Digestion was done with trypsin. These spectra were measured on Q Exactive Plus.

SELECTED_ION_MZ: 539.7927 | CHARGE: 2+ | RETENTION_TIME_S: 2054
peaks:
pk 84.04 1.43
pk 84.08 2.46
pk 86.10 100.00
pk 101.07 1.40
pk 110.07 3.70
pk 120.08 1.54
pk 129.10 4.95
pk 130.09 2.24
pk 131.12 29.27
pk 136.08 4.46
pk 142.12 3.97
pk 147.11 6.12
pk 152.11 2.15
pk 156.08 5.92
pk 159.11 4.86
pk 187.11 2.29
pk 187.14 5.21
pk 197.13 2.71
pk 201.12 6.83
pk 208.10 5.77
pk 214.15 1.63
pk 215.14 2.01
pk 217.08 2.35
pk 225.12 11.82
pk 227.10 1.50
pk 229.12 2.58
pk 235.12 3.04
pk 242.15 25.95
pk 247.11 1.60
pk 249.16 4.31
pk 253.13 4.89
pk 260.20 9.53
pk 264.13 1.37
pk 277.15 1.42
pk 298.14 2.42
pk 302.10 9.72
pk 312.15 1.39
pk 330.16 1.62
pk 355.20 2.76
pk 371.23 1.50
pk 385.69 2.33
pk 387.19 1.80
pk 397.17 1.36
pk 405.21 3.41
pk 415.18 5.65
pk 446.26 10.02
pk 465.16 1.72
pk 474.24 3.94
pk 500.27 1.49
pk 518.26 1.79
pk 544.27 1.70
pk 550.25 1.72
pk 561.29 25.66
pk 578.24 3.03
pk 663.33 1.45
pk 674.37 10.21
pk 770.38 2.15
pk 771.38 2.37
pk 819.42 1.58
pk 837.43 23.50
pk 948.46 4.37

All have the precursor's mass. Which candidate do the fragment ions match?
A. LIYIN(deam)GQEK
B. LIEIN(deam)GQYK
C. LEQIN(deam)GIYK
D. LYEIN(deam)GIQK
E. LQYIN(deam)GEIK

Choose E, LQYIN(deam)GEIK.

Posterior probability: 99%
Peak identities: 84.04 [immonium E-H2O]; 84.08 [immonium K-NH3]; 86.10 [immonium L/I]; 101.07 [immonium Q]; 129.10 [y1-H2O]; 130.09 [y1-NH3]; 136.08 [immonium Y]; 147.11 [y1]; 201.12 [internal IN(deam)-CO]; 214.15 [a2]; 225.12 [b2-NH3]; 229.12 [internal IN(deam)]; 242.15 [b2]; 249.16 [internal YI-CO]; 260.20 [y2]; 277.15 [internal YI]; 302.10 [internal N(deam)GE]; 371.23 [y3-H2O]; 405.21 [b3]; 415.18 [internal IN(deam)GE]; 446.26 [y4]; 474.24 [y8-H2O++]; 561.29 [y5]; 674.37 [y6]; 819.42 [y7-H2O]; 837.43 [y7]; 948.46 [y8-NH3]